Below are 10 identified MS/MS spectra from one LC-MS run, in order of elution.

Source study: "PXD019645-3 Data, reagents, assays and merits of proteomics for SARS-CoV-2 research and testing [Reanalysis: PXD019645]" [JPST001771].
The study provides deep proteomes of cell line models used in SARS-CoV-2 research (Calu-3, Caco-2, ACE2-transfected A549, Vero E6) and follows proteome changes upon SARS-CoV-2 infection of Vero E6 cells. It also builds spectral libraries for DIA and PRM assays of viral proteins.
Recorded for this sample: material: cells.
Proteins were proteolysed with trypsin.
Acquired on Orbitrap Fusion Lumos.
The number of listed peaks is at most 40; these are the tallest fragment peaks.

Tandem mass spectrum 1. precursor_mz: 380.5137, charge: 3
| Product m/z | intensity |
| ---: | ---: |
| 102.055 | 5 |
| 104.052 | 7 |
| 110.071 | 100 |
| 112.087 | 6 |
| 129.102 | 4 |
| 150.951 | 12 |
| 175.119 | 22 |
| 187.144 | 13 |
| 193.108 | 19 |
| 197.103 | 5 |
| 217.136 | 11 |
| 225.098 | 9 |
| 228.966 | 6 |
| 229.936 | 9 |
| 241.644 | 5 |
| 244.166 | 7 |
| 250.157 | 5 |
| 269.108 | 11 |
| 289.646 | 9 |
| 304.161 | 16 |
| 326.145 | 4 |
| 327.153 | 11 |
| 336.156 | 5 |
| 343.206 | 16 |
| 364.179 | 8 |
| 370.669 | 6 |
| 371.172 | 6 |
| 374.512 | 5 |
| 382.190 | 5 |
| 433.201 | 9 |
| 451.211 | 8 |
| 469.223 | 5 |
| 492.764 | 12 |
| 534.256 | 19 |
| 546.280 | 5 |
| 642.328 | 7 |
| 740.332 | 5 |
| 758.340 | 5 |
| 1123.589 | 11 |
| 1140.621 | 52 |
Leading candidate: HMLSHTEER (confidence 99%)
Calculated monoisotopic mass: 1138.5189 Da
Fragment annotation:
102.06  imm. E
104.05  imm. M
110.07  imm. H
112.09  imm. R-NH3
175.12  y1
197.10  SH-CO internal
225.10  SH internal
269.11  b2
304.16  y2
326.15  SHT internal
327.15  y5-H2O 2+
336.16  y5 2+
364.18  b3-H2O
370.67  y6-H2O 2+
374.51  precursor-H2O 3+
382.19  b3
433.20  y3
451.21  b4-H2O
469.22  b4
534.26  y4
740.33  y6-H2O
758.34  y6

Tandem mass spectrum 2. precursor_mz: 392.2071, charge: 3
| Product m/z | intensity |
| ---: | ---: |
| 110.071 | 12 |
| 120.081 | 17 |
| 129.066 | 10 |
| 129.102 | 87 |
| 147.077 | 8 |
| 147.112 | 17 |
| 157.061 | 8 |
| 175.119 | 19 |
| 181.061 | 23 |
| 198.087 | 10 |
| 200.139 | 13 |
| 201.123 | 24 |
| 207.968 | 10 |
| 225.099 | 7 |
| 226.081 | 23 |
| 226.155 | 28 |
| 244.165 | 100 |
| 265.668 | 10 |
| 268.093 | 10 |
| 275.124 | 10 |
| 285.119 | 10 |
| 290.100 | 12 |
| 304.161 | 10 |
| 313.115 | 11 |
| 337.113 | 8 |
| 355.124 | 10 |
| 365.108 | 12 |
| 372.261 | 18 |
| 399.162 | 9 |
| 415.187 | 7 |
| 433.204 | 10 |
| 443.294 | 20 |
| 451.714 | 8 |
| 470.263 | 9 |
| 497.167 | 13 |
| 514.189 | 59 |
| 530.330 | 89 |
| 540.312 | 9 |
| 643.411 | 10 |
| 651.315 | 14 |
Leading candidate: QNSSDLSAKPK (confidence 99%)
Calculated monoisotopic mass: 1173.5990 Da
Fragment annotation:
129.10  y1-H2O
147.11  y1
200.14  AK internal
201.12  LS internal
225.10  b2-H2O
226.08  b2-NH3
226.16  y2-H2O
244.17  y2
265.67  y5 2+
290.10  SSD internal
313.12  b3-NH3
372.26  y3
399.16  b4-H2O
443.29  y4
514.19  b5-H2O
530.33  y5
643.41  y6

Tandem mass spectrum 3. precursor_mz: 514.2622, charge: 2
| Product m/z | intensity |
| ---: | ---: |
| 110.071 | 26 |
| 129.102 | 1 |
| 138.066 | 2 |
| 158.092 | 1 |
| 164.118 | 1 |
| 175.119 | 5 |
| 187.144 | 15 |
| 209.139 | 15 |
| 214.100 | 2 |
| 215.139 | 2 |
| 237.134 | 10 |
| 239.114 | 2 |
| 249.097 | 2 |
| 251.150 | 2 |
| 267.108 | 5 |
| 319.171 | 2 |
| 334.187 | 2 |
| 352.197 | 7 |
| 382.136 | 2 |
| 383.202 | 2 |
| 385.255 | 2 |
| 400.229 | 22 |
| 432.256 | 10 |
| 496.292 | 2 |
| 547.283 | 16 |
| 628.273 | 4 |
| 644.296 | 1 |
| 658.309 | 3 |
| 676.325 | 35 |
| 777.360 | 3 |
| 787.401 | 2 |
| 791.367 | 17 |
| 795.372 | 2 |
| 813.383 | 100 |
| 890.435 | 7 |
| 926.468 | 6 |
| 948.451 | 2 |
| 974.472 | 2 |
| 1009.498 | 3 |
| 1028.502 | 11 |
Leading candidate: TLHEDLSGR (confidence 99%)
Calculated monoisotopic mass: 1026.5094 Da
Fragment annotation:
110.07  imm. H
158.09  y1-NH3
175.12  y1
187.14  a2
215.14  b2
239.11  HE-CO internal
249.10  HE-H2O internal
251.15  LH internal
267.11  HE internal
319.17  y3
334.19  b3-H2O
352.20  b3
382.14  HED internal
432.26  y4
547.28  y5
658.31  y6-H2O
676.33  y6
795.37  y7-H2O
813.38  y7
926.47  y8

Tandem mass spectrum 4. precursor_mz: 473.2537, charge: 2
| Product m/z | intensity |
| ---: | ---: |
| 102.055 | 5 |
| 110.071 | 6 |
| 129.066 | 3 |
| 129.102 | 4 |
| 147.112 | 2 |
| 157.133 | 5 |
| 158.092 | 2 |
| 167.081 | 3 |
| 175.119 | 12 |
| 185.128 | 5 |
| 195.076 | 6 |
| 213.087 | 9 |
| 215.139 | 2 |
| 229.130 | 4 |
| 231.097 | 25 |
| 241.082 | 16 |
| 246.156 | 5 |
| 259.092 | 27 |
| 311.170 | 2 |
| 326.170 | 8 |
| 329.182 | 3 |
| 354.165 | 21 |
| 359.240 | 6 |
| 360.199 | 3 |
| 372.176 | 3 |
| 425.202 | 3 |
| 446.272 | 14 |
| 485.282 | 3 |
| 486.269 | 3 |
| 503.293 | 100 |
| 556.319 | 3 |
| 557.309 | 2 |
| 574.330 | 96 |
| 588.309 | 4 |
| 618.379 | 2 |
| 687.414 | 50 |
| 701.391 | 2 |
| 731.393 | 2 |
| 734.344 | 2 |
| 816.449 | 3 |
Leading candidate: EELAGSLAR (confidence 99%)
Calculated monoisotopic mass: 944.4927 Da
Fragment annotation:
102.06  a1
129.07  AG internal
157.13  LA-CO internal
158.09  y1-NH3
175.12  y1
185.13  LA internal
229.13  y2-NH3
231.10  a2
241.08  b2-H2O
246.16  y2
259.09  b2
329.18  LAGS internal
354.17  b3-H2O
359.24  y3
372.18  b3
425.20  b4-H2O
446.27  y4
485.28  y5-H2O
486.27  y5-NH3
503.29  y5
556.32  y6-H2O
557.31  y6-NH3
574.33  y6
687.41  y7
816.45  y8

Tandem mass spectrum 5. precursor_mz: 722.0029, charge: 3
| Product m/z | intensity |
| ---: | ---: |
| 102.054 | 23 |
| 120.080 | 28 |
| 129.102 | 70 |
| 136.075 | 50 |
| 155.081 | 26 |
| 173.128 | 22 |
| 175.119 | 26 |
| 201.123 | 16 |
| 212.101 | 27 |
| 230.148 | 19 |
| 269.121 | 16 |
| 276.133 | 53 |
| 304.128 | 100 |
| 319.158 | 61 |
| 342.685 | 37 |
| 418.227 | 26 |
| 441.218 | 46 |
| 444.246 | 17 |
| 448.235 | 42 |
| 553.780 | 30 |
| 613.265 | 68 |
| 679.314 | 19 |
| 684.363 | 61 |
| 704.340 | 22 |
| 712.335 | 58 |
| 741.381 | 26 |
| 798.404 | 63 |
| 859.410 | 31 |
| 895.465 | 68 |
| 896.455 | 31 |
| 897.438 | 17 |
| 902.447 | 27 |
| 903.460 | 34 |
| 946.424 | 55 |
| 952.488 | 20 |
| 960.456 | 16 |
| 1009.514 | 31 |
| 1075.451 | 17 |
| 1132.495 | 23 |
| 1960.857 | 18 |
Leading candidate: VGAKPSAYEEGESFVGDHER (confidence 90%)
Calculated monoisotopic mass: 2162.9869 Da
Fragment annotation:
102.05  imm. E
120.08  imm. F
129.10  a2
136.08  imm. Y
175.12  y1
441.22  y3
613.27  y5
712.34  y6
859.41  y7
903.46  b9
946.42  y8
1132.50  y10

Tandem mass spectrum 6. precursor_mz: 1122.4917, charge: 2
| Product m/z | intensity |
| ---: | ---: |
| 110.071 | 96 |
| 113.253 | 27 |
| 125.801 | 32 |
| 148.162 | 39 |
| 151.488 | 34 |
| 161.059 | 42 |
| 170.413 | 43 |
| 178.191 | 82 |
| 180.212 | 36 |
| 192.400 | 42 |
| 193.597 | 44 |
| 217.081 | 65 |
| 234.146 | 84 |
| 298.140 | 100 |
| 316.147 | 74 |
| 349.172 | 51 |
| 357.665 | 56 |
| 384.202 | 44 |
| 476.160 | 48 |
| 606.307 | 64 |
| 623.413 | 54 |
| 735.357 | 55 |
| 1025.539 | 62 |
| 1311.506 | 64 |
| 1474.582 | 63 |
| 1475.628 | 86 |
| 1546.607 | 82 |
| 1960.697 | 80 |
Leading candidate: ESVVFHAYGGSMEDEKEDSK (confidence 90%)
Calculated monoisotopic mass: 2242.9688 Da
Fragment annotation:
110.07  imm. H
217.08  b2
234.15  y2
298.14  b3-H2O
316.15  b3
349.17  y3
384.20  VFH internal
606.31  y5
735.36  y6
1474.58  y13

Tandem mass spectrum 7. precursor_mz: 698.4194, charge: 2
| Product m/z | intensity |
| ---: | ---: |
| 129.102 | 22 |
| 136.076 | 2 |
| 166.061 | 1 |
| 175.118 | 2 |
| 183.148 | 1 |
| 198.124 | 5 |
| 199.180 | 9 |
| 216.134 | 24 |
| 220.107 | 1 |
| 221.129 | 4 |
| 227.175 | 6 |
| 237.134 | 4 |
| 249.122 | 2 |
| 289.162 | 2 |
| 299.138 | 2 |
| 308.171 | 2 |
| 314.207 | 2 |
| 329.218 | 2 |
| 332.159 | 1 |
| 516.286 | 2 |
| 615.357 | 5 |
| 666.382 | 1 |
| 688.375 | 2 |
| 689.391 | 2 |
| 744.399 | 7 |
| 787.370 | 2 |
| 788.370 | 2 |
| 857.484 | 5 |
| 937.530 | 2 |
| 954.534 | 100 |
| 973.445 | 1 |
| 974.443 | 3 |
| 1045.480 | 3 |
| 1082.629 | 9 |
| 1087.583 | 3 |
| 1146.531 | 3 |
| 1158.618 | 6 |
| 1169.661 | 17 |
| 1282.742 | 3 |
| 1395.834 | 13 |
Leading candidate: ILSKPIEVQVGGR (confidence 99%)
Calculated monoisotopic mass: 1394.8245 Da
Fragment annotation:
175.12  y1
198.12  SK-H2O internal
199.18  a2
216.13  SK internal
227.18  b2
289.16  y3
314.21  b3
329.22  LSK internal
516.29  y5
615.36  y6
666.38  PIEVQV internal
744.40  y7
857.48  y8
954.53  y9
1082.63  y10
1169.66  y11
1282.74  y12
1395.83  precursor

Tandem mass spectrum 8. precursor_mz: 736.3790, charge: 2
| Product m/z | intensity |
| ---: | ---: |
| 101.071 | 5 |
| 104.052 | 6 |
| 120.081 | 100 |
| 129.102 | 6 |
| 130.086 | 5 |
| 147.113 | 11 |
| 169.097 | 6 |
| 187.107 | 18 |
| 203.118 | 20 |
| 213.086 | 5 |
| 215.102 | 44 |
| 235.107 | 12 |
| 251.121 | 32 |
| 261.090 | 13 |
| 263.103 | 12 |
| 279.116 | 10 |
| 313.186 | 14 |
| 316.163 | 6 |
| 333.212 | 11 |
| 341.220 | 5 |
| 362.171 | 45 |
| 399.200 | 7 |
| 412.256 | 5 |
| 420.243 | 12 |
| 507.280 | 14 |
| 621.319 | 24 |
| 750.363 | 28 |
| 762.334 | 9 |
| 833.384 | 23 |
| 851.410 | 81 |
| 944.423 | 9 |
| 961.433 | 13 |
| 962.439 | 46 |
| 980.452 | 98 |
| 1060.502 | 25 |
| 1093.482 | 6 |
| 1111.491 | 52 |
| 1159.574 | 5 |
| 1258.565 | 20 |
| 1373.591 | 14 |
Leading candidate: LAQVVQAAC(cam)GPAMR (confidence 90%)
Calculated monoisotopic mass: 1470.7435 Da
Fragment annotation:
101.07  imm. Q
104.05  imm. M
313.19  b3
412.26  b4
762.33  y7
833.38  y8
961.43  y9
1060.50  y10
1159.57  y11

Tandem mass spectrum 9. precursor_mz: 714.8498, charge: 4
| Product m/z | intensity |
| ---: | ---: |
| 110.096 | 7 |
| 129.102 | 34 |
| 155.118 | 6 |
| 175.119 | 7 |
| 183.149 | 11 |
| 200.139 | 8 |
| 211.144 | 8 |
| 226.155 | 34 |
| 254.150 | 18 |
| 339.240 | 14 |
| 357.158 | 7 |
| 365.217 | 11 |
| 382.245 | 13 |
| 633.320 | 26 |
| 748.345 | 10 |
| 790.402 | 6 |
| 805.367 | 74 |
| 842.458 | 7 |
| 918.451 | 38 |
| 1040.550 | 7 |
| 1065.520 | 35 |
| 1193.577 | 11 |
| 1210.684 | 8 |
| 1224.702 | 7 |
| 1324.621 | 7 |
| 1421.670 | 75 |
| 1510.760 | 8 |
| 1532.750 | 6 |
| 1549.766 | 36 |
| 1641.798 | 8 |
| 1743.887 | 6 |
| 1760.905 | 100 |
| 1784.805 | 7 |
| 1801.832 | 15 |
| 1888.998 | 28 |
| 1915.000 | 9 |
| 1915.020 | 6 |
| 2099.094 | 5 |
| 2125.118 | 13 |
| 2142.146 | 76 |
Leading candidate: EVKPTVQC(cam)IC(cam)MNLQDHLNGLTETR (confidence 90%)
Calculated monoisotopic mass: 2855.3728 Da
Fragment annotation:
175.12  y1
633.32  y11-H2O 2+
790.40  y7
1040.55  y9
1510.76  y13
1641.80  y14
1784.81  y15-NH3
1801.83  y15

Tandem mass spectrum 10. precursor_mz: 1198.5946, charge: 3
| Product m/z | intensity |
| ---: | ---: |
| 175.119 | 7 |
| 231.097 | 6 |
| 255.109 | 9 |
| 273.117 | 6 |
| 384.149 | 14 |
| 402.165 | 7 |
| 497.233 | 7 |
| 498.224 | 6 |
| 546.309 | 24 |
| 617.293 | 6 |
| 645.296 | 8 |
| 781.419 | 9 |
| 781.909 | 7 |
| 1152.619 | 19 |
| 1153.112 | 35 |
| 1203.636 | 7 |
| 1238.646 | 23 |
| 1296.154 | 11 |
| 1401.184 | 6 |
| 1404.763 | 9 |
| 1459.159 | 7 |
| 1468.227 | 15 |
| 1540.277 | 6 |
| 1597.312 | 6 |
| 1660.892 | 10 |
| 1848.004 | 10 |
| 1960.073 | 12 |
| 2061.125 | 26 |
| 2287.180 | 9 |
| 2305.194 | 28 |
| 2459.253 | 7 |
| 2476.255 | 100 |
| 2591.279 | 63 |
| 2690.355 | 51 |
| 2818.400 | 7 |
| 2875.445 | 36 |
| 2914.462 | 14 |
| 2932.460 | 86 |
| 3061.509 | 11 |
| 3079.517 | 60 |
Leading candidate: GNTELFGGQVDGDNETLSVVSASLASASLLDTNRR (confidence 99%)
Calculated monoisotopic mass: 3592.7605 Da
Fragment annotation:
175.12  y1
231.10  TE internal
255.11  b3-H2O
273.12  b3
384.15  b4-H2O
402.17  b4
497.23  b5-H2O
498.22  b5-NH3
546.31  y4
645.30  b6-NH3
781.42  y15 2+
1152.62  y22 2+
1153.11  y22 2+ iso1
1203.64  y11
1238.65  y24 2+
1296.15  y25 2+
1401.18  y27-NH3 2+
1540.28  y30 2+
1660.89  y16
1960.07  y19
2061.13  y20
2287.18  y22-NH3
2459.25  y24-NH3
2476.26  y24
2591.28  y25
2690.36  y26
2818.40  y27
2875.45  y28
2914.46  y29-H2O
2932.46  y29
3061.51  y30-H2O
3079.52  y30